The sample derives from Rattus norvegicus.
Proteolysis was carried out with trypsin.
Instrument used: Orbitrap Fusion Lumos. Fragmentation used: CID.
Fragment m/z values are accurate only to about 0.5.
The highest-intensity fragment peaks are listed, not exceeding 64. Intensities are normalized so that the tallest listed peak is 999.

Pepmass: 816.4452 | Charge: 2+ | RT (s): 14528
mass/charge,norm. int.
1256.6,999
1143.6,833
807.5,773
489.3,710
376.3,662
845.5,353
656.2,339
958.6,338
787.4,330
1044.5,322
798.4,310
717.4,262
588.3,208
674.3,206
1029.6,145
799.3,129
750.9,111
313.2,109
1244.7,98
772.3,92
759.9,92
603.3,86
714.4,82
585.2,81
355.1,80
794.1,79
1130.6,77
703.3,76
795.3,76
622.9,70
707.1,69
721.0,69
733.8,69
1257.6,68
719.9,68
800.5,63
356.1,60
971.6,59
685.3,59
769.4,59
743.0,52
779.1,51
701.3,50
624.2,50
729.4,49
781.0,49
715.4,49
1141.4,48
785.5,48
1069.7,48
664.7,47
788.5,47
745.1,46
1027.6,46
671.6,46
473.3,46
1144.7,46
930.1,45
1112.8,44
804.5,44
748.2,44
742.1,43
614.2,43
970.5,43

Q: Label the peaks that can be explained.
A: 376.3 (y1); 489.3 (y2); 588.3 (y3); 717.4 (y4); 845.5 (y5); 958.6 (y6); 1029.6 (y7); 1130.6 (y8); 1244.7 (y9); 622.9 (y9^2); 603.3 (b5); 674.3 (b6); 787.4 (b7); 1044.5 (b9); 1143.6 (b10); 1256.6 (b11); 1112.8 (y8-H2O); 585.2 (b5-H2O); 769.4 (b7-H2O); 807.5 (precursor-H2O^2); 788.5 (b7 isotope); 1144.7 (b10 isotope); 1257.6 (b11 isotope)

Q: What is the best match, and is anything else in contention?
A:
#1 [Acetyl]-MDVNTALQEVLK[TMT6plex] - near certain

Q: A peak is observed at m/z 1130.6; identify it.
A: Peak at m/z 1130.6, assigned y8: the last 8 residues (TALQEVLK), charge 1+.

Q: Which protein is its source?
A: Small ribosomal subunit protein eS12 (Rps12, P63324), residues 12 to 23 (shared; other genes: 6).

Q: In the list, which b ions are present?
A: b5, b6, b7, b9, b10 and b11.

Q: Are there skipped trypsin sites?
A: It has none.